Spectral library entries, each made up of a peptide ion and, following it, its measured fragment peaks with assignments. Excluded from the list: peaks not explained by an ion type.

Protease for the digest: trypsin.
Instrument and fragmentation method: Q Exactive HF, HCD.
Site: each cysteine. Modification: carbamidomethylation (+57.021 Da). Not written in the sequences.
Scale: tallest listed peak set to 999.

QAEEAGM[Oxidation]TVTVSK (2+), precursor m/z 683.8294
129.101	329	y1-H2O
130.086	178	y1-NH3
147.112	305	y1
172.107	459	a2
182.092	282	b2-H2O
183.076	478	b2-NH3
200.103	341	b2
216.135	157	y2-H2O
234.144	999	y2
241.082	507	internal EE-H2O
259.092	352	internal EE
311.135	240	b3-H2O
312.119	673	b3-NH3
329.145	286	b3
333.214	208	y3
434.259	792	y4
440.176	226	b4-H2O
441.166	268	b4-NH3
569.230	139	b6-NH3
634.383	327	y6
674.826	423	parent-H2O(2+)
774.437	540	y8-CH4SO
781.411	201	y7
816.332	169	b8-H2O
838.437	552	y8
845.474	532	y9-CH4SO
909.474	549	y9
974.509	204	y10-CH4SO
1038.515	271	y10
1103.562	291	y11-CH4SO
1167.564	233	y11
Match confidence: firm, 99%

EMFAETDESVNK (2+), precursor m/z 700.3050
120.081	999	imm(F)
129.102	229	y1-H2O
147.112	160	y1
191.118	250	internal FA-CO
219.112	135	internal FA
233.096	691	a2
243.081	149	b2-H2O
261.090	393	b2
261.156	452	y2
348.157	152	internal FAE
390.148	295	b3-H2O
447.259	206	y4
558.286	135	y5-H2O
691.324	258	y6
792.380	498	y7
921.414	276	y8
992.460	523	y9
1139.526	226	y10
Match confidence: firm, 99%

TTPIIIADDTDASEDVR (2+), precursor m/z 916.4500
175.106	60	a2
175.119	96	y1
183.149	414	internal PI-CO
203.103	76	b2
211.144	614	internal PI
274.187	486	y2
282.144	123	b3-H2O
324.228	553	internal PII
413.239	122	b4
425.276	94	internal TPII
437.313	99	internal PIII
508.314	124	b5-H2O
526.326	83	b5
676.329	244	y6
791.358	115	y7
892.398	295	y8
1007.431	231	y9
1122.452	467	y10
1193.492	999	y11
1306.578	873	y12
1419.658	542	y13
1532.735	83	y14
1629.796	121	y15
Match confidence: firm, 99%

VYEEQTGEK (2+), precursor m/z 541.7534
129.102	57	y1-H2O
130.086	78	y1-NH3
136.076	999	imm(Y)
147.112	106	y1
235.144	784	a2
263.139	148	b2
265.119	104	internal YE-CO
293.114	67	internal YE
333.176	146	y3
434.225	265	y4
545.256	88	y5-NH3
562.284	67	y5
673.316	109	y6-H2O
691.321	318	y6
802.363	165	y7-H2O
820.367	849	y7
983.436	399	y8
Match confidence: firm, 99%

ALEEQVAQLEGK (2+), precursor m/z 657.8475
129.102	165	y1-H2O
147.113	164	y1
157.134	999	a2
185.129	664	b2
200.103	106	internal AQ
204.134	296	y2
215.138	60	internal LE-CO
231.098	55	internal EE-CO
241.082	188	internal EE-H2O
243.134	112	internal LE
258.108	99	internal EQ
259.092	120	internal EE
299.171	116	internal QVA
314.172	165	b3
315.167	170	y3-H2O
333.176	149	y3
339.168	103	internal EQV-H2O
357.179	99	internal EQV
369.140	257	internal EEQ-H2O
387.151	133	internal EEQ
412.258	51	internal VAQL
425.201	80	b4-H2O
427.743	57	y8-H2O(2+)
442.231	82	internal AQLE
443.213	69	b4
446.261	362	y4
556.308	73	y5-H2O
557.295	146	y5-NH3
574.321	217	y5
645.356	796	y6
744.425	535	y7
854.480	64	y8-H2O
855.464	218	y8-NH3
872.483	236	y8
983.518	91	y9-H2O
1130.568	246	y10
Match confidence: firm, 99%

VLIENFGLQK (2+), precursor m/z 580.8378
120.080	84	imm(F)
129.102	133	y1-H2O
147.112	90	y1
185.165	999	a2
213.159	599	b2
215.139	126	internal IE-CO
243.134	84	internal IE
257.161	80	y2-H2O
258.144	170	y2-NH3
275.171	118	y2
388.255	103	y3
445.277	195	y4
592.346	211	y5
689.367	83	y6-NH3
706.386	365	y6
817.424	135	y7-H2O
835.431	648	y7
948.515	774	y8
1061.605	167	y9
Match confidence: firm, 99%